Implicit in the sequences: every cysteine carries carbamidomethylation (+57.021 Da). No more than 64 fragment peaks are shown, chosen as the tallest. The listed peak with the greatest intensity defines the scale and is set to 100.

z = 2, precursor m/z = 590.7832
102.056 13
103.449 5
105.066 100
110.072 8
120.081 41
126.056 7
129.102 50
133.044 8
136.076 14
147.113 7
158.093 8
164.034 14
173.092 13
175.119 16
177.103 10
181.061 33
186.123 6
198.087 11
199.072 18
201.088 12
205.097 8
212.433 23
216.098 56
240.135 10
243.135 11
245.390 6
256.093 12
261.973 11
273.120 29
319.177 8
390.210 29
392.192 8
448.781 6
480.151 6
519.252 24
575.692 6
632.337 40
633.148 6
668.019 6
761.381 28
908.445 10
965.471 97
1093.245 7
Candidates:
1. SQGFELEASGR (confidence 99%)
Mods: none
Error: -0.1 ppm
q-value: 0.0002
Taxon: Cupriavidus necator
Annotation: y1 = 175.119, y3 = 319.177, y4 = 390.210, y5 = 519.252, y6 = 632.337, y7 = 761.381, y8 = 908.445, y9 = 965.471, b2 = 216.098, b3 = 273.120, y1-NH3 = 158.093, b2-H2O = 198.087, b2-NH3 = 199.072, b3-NH3 = 256.093, EA-CO internal = 173.092, GF-CO internal = 177.103, EA internal = 201.088, GF internal = 205.097, EL internal = 243.135, Imm-E = 102.056, Imm-F = 120.081

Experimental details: organism=Cupriavidus necator H16. Recorded for this sample: strain: Re2058/pCB113 (derived from H16); material: promoter pull-down eluate from crude protein extract; medium: mineral salts medium with canola oil and urea; treatment: promoter DNA pull-down. Proteins were subjected to digestion with trypsin. The instrument in this experiment was Q Exactive HF. Fragment peaks have been charge-reduced to 1+ wherever their charge could be determined.